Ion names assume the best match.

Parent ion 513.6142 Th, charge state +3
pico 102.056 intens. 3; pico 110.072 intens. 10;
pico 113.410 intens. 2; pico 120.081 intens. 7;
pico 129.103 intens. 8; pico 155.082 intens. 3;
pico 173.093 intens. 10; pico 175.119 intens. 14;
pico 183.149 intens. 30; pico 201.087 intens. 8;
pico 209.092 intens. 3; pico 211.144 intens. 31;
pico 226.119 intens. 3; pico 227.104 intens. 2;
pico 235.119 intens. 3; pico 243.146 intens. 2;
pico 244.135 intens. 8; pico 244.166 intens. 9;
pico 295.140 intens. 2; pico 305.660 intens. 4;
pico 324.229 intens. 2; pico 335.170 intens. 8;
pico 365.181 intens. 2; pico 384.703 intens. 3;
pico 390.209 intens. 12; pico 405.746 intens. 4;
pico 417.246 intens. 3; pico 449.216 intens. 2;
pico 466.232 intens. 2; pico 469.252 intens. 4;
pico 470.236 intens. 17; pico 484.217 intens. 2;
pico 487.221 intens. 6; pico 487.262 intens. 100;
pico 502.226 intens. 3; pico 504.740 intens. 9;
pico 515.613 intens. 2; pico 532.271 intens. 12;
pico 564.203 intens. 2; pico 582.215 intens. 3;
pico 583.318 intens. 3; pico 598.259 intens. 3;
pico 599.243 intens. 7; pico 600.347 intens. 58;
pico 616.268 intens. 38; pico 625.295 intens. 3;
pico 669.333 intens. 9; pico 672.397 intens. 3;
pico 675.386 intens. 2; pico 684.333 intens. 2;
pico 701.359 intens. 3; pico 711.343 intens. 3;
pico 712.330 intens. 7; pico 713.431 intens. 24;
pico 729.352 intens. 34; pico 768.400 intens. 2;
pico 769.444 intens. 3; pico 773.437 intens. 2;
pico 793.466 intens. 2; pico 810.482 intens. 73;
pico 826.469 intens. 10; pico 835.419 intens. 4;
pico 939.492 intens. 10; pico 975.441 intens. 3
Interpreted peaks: 487.262 = y4, 810.482 = y7, 600.347 = y5, 616.268 = b6, 729.352 = b7, 211.144 = int(LP), 183.149 = int(LP-CO), 713.431 = y6, 470.236 = y4-NH3, 175.119 = y1, 390.209 = y3, 939.492 = b9, 244.135 = y4²⁺, 712.330 = b7-NH3, 599.243 = b6-NH3, 405.746 = y7²⁺, 469.252 = y4-H2O, 598.259 = b6-H2O, 711.343 = b7-H2O, 701.359 = a7, 502.226 = b5, 583.318 = y5-NH3, 226.119 = b2-NH3, 365.181 = b7²⁺, 484.217 = b5-H2O, 324.229 = int(LPI), 243.146 = b2
Call: NKDGSNLPILPSQR, high
Modifications: none | Formula: C65H111N21O22 | Theoretical neutral mass: 1537.8213 Da | Error: -0.3 ppm | Explained intensity: 74% | Bonds covered: 9 of 13 | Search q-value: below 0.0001 | Precursor neutral mass: 1537.821 Da

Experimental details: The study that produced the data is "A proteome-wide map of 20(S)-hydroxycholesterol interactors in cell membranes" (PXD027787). Sample species: Mus musculus. Sample conditions: strain: NIH3T3; material: cell lysate; extract: biotinylated 20(S)-hydroxycholesterol probe pulldown. Proteins were digested with trypsin. Acquired with HCD fragmentation.